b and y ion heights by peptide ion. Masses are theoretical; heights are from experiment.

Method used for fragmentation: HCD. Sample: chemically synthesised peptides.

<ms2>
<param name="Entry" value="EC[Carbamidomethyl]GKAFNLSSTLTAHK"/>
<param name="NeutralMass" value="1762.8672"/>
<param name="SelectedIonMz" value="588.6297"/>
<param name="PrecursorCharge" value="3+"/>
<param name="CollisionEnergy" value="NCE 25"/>
<MZ>147.1128 284.1717 285.1739 290.0805 335.6978 379.2138 422.7298 456.2565 460.7184 479.2718 504.2344 569.3406 645.3461 670.3882 737.9042 757.4203 807.3454 809.3881 844.4523 920.4294</MZ>
<y>8 5 7 5 15 20 23 28 16 8 15 30 5 36 46 100 8 7 84 13</y>
<ann>"y1+" "y2+" "y5++" "b2+" "y6++" "y7++" "y8++" "y4+" "b8++" "y9++" "b9++" "y5+" "y12++" "y6+" "y14++" "y7+" "b7+" "b15++" "y8+" "b8+"</ann>
</ms2>

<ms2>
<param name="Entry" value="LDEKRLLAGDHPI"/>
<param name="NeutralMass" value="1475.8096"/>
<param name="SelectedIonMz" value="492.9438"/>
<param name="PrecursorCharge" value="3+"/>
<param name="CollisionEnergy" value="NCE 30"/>
<MZ>132.1019 229.1183 229.1547 321.6821 358.1609 366.2136 434.7662 470.2847 496.2878 538.2620 556.3090 560.3353 609.2991 624.8384 642.3569 673.3647 682.3701 722.3832 755.4410 835.4672 1111.6106</MZ>
<y>9 14 100 2 2 4 3 2 3 5 11 11 11 83 2 8 56 2 5 2 8</y>
<ann>"y1+" "b2+" "y2+" "b5++" "b3+" "y3+" "b7++" "b8++" "y9++" "y5+" "b10++" "y10++" "y6+" "b11++" "b5+" "b12++" "y12++" "y7+" "b6+" "y8+" "b10+"</ann>
</ms2>

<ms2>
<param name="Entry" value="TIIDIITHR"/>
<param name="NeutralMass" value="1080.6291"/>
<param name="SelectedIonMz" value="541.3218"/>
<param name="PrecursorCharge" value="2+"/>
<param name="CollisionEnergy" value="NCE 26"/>
<MZ>175.1190 215.1390 312.1779 320.2005 328.2231 377.7140 413.2256 434.2560 443.2500 490.7980 526.3096 556.3341 639.3937 669.4182 754.4206 867.5047 907.5247</MZ>
<y>6 63 6 3 7 4 20 73 16 8 33 8 22 2 61 100 1</y>
<ann>"y1+" "b2+" "y2+" "y5++" "b3+" "y6++" "y3+" "y7++" "b4+" "y8++" "y4+" "b5+" "y5+" "b6+" "y6+" "y7+" "b8+"</ann>
</ms2>

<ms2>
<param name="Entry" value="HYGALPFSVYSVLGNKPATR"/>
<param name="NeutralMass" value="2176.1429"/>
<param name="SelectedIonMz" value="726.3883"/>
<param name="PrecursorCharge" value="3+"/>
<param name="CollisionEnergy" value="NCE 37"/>
<MZ>175.1190 301.1295 320.1661 358.1510 429.1881 444.2565 542.2722 572.3515 603.3355 639.3250 686.3944 743.4158 786.3933 818.4463 856.4999 873.4254 955.5684 972.4938 1042.6003 1205.6637 1304.7321 1391.7642 1538.8325 1635.8854</MZ>
<y>39 41 14 7 31 54 100 9 5 5 13 85 16 6 68 21 19 17 44 34 6 10 5 4</y>
<ann>"y1+" "b2+" "b6++" "b3+" "b4+" "y4+" "b5+" "y5+" "y11++" "b6+" "y6+" "y7+" "b7+" "y15++" "y8+" "b8+" "y9+" "b9+" "y10+" "y11+" "y12+" "y13+" "y14+" "y15+"</ann>
</ms2>

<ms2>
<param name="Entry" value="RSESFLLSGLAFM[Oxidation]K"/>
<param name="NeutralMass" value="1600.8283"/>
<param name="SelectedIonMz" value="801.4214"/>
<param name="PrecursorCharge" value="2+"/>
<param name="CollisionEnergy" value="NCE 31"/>
<MZ>147.1128 294.1482 441.2166 512.2537 545.7982 581.3168 682.3593 720.3675 833.4516 882.4753 920.4836 977.5051 1090.5891 1161.6262 1308.6947 1455.7301</MZ>
<y>36 55 45 27 27 27 9 27 45 9 27 45 45 100 55 18</y>
<ann>"y1+" "y2+" "y3+" "y4+" "b10++" "b11++" "y6+" "b6+" "b7+" "y8+" "b8+" "b9+" "b10+" "b11+" "b12+" "b13+"</ann>
</ms2>

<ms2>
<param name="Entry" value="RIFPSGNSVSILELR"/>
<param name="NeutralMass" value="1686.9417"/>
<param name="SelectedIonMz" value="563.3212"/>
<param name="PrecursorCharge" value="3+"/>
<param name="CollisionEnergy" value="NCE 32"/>
<MZ>175.1190 270.1924 288.2030 386.7086 417.2609 430.2247 523.2749 530.3297 601.3456 643.4138 658.3671 730.4457 772.4100 829.5142 859.4421 916.5462 958.5105 1045.5425 1158.6266</MZ>
<y>5 2 14 1 29 14 2 31 8 17 13 100 16 11 25 5 4 3 2</y>
<ann>"y1+" "b2+" "y2+" "b7++" "b3+" "b8++" "b10++" "y4+" "b5+" "y5+" "b6+" "y6+" "b7+" "y7+" "b8+" "y8+" "b9+" "b10+" "b11+"</ann>
</ms2>

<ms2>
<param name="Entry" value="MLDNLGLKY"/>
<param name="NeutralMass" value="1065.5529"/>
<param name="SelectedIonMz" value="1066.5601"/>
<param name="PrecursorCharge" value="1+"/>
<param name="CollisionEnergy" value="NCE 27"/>
<MZ>245.1318 310.1761 360.1588 423.2602 474.2017 480.2816 587.2858 593.3657 644.3073 707.4086 757.3913 822.4356 885.4863 935.5197</MZ>
<y>16 62 17 21 64 100 77 48 93 78 88 48 44 7</y>
<ann>"b2+" "y2+" "b3+" "y3+" "b4+" "y4+" "b5+" "y5+" "b6+" "y6+" "b7+" "y7+" "b8+" "y8+"</ann>
</ms2>

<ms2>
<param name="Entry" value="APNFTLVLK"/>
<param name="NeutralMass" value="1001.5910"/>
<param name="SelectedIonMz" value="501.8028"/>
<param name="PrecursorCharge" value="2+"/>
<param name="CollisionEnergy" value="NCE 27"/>
<MZ>147.1128 169.0972 260.1969 283.1401 359.2653 417.7578 430.2085 466.2842 472.3493 573.3970 644.3402 720.4655 743.4086 834.5084 931.5612</MZ>
<y>6 9 7 2 3 2 1 100 3 10 1 14 2 32 5</y>
<ann>"y1+" "b2+" "y2+" "b3+" "y3+" "y7++" "b4+" "y8++" "y4+" "y5+" "b6+" "y6+" "b7+" "y7+" "y8+"</ann>
</ms2>

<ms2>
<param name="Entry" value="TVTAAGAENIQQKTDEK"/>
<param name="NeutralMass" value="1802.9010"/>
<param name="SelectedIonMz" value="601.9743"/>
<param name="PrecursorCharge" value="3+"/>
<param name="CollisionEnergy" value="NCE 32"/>
<MZ>147.1128 201.1234 276.1554 302.1711 373.2082 391.1823 492.2300 552.2882 616.8095 620.3250 652.3281 680.8388 716.3574 748.3835 751.8759 802.3997 876.4421 989.5262 1103.5691 1232.6117 1303.6488 1360.6703 1431.7074</MZ>
<y>10 52 18 10 3 8 12 5 8 11 9 43 60 9 28 100 12 8 11 8 1 4 2</y>
<ann>"y1+" "b2+" "y2+" "b3+" "b4+" "y3+" "y4+" "y9++" "y10++" "y5+" "y11++" "y12++" "y13++" "y6+" "y14++" "y15++" "y7+" "y8+" "y9+" "y10+" "y11+" "y12+" "y13+"</ann>
</ms2>

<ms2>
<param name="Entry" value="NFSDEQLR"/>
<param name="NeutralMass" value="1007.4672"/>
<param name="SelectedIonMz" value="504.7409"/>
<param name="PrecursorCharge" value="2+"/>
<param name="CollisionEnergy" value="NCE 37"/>
<MZ>175.1190 262.1186 288.2030 416.2616 545.3042 660.3311 747.3632 894.4316</MZ>
<y>27 8 11 18 48 37 100 6</y>
<ann>"y1+" "b2+" "y2+" "y3+" "y4+" "y5+" "y6+" "y7+"</ann>
</ms2>